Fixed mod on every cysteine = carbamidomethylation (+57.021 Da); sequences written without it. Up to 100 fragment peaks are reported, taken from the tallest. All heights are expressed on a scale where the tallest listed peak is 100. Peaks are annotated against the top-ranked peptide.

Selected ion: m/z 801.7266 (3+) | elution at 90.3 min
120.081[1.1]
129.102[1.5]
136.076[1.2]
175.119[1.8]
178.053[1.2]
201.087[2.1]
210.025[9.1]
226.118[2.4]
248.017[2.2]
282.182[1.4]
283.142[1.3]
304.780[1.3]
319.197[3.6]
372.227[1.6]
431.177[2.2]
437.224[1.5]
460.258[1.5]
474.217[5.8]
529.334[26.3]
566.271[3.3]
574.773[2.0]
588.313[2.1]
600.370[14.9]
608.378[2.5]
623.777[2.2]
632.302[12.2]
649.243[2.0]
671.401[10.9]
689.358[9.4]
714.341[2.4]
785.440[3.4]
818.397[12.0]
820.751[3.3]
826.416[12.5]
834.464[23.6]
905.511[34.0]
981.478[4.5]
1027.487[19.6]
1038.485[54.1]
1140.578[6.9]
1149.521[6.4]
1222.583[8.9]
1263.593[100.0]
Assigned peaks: y1 (175.119), y4 (460.258), y5 (588.313), y6 (689.358), y7 (818.397), y8 (981.478), y9 (1038.485), y11 (1263.593), y11^2 (632.302), b6 (566.271), b8 (826.416), b10 (1027.487), b11 (1140.578), y10-NH3 (1149.521), y10-H2O^2 (574.773), y11-NH3^2 (623.777), PQ internal (226.118), PQG internal (283.142), imm. F (120.081), imm. Y (136.076)
First choice: AANAHTFISNLPQGYETQVGER
Reliability: very high
Mods: none; Calculated mass: 2402.1615 Da; Mass error: -1.5 ppm; Share of listed intensity explained: 61%; Cleavages seen: 11 of 21; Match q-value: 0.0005; Residues the ladder does not order: A1-T6, F7-I8, S9-N10, P12-Q13, V19-E21

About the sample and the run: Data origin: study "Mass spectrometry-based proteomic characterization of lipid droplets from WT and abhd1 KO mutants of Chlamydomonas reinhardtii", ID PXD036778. The sample analysed here came from Chlamydomonas reinhardtii. Sample details: material: isolated lipid droplets; treatment: nitrogen starvation; genotype: abhd1-2 knockout. Peptides were generated by digestion with trypsin. MS used: Q Exactive HF.